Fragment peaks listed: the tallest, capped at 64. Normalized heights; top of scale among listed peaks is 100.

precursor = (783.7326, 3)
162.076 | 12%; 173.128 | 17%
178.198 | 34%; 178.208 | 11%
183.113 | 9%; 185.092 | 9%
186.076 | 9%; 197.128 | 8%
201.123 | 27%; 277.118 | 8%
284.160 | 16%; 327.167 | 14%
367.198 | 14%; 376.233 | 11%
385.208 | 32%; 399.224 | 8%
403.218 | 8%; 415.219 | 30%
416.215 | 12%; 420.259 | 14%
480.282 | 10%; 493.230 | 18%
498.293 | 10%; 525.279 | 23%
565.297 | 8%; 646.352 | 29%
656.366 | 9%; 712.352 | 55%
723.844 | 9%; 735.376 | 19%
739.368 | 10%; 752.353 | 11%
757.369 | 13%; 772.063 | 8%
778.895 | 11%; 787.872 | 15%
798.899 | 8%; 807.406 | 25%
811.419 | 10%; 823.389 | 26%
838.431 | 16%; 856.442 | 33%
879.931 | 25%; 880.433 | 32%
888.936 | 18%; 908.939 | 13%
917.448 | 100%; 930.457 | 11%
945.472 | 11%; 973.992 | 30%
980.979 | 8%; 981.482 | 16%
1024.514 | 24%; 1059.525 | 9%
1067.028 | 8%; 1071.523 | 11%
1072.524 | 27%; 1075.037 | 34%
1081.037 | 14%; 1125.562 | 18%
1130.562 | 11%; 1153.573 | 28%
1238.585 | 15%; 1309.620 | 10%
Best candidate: VTTTIGYGSPNKANSYAVHGAALG, confident
Mods: none | Molecular formula: C103H161N29O34 | Mass error: -0.0 ppm | Bond coverage: 15 of 23 | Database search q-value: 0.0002 | Protein match: transketolase (LOC112282252, A0A2K1KHY8) | Measured neutral mass: 2348.176 Da | Residues the ladder does not order: P10-K12, S15-V18, G20-A22, L23-G24
Peaks accounted for:
- y6, 525.279
- y10, 945.472
- y11, 1059.525
- y12, 1130.562
- y15^2, 735.376
- y16^2, 778.895
- y17^2, 807.406
- y18^2, 888.936
- y19^2, 917.448
- y20^2, 973.992
- y21^2, 1024.514
- y22^2, 1075.037
- y23^2, 1125.562
- b2, 201.123
- b4, 403.218
- b9, 880.433
- b19^2, 981.482
- b22^2, 1081.037
- y17-NH3^2, 798.899
- y18-H2O^2, 879.931
- y19-NH3^2, 908.939
- b2-H2O, 183.113
- b3-H2O, 284.160
- b4-H2O, 385.208
- b5-H2O, 498.293
- b22-NH3^2, 1072.524
- a2, 173.128
- internal SP, 185.092

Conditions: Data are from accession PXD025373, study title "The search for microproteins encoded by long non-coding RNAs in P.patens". The sample derives from Physcomitrium patens. Recorded for this sample: material: gametophore; extract: endogenous peptides. No protease step here; the peptides were measured undigested. Run on Q Exactive HF, fragmented with HCD.